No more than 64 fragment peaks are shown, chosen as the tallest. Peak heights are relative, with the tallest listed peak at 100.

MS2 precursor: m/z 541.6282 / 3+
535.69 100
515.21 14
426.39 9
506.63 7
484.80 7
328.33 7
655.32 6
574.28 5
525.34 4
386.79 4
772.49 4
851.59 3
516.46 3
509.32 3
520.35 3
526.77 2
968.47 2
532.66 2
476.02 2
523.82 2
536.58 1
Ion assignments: 535.69 parent-H2O³⁺, 426.39 y(8)²⁺ or b(7)-H2O²⁺, 484.80 b(8)²⁺, 328.33 y(6)²⁺, 655.32 y(6), 574.28 b(4), 525.34 y(10)²⁺, 772.49 b(6), 851.59 y(8), 516.46 y(10)-H2O²⁺, 968.47 b(8)
Peptide call: (tmt)-SDAAPTPVPQSAPR
Estimated probability: 0.60

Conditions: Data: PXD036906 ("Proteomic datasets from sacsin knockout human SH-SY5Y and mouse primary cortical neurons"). The sample under study is from Mus musculus. Protein digestion was performed with trypsin. The fragments were produced by CID. Expect fragment mass errors of up to 0.5 m/z.